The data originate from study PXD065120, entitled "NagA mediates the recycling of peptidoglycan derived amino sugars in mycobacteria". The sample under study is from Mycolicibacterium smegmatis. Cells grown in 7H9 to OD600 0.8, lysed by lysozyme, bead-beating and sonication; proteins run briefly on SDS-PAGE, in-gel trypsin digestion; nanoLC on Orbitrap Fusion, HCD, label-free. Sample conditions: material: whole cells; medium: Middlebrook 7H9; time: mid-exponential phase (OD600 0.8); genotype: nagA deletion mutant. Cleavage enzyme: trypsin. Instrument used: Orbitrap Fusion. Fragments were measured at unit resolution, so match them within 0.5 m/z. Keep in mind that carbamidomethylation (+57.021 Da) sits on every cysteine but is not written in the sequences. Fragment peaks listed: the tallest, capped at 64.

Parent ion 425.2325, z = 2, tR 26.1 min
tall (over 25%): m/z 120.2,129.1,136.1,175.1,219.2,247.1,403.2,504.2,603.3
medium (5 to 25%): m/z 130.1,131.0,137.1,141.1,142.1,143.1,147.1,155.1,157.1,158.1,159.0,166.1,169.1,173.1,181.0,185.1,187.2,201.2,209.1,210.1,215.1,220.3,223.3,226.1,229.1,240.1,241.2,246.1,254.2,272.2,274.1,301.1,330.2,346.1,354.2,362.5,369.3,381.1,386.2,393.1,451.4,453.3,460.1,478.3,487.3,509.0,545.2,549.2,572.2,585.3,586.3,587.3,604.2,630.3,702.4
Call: FVVTGGNR, probability 99%
Modifications: none
Mass error: -0.0 ppm
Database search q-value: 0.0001
Observed mass: 848.450 Da
Order not shown by the fragments: G5-N7
Identified fragments: y1 175.1; y4 403.2; y5 504.2; y6 603.3; y7 702.4; b2 247.1; y1-H2O 157.1; y2-NH3 272.2; y6-H2O 585.3; y6-NH3 586.3; b2-H2O 229.1; a2 219.2; y3 or b3 346.1; y6 M+1 604.2